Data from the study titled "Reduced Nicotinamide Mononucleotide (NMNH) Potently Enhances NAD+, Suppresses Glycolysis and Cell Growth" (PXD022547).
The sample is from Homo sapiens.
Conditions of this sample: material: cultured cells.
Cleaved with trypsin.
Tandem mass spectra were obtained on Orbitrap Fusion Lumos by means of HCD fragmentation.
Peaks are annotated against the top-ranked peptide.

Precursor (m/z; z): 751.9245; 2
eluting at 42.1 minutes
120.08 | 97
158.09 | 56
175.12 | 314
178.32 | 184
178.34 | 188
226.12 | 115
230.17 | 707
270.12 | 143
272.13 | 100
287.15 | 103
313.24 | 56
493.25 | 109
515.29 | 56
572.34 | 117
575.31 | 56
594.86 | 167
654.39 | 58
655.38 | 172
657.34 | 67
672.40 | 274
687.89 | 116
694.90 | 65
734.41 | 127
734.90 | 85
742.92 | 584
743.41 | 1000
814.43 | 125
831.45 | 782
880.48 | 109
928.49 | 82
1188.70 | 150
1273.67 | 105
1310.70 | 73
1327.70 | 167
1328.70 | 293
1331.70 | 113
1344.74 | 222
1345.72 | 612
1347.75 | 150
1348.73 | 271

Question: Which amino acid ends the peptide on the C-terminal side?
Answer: Arginine (R).

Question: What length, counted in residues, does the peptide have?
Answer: 10 residues in total.

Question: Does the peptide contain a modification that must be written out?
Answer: Yes, a TMT 6/10/11-plex tag on K3.

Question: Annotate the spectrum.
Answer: 743.41 [parent-NH3++]; 831.45 [y7]; 230.17 [cleaved tag]; 742.92 [parent-H2O++]; 175.12 [y1]; 672.40 [b3]; 655.38 [b3-NH3]; 594.86 [y8++]; 1188.70 [y8]; 814.43 [y7-NH3]; 687.89 [y9++]; 226.12 [internal PQ]; 493.25 [y4]; 880.48 [b5-NH3]; 287.15 [a2]; 272.13 [y2-NH3]; 120.08 [F immonium]; 657.34 [internal PQLGFN]; 654.39 [b3-H2O]; 158.09 [y1-NH3]

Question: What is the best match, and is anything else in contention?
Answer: QWK(+229.16)PQLGFNR
Probability: 99%

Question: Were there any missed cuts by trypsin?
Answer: No, none.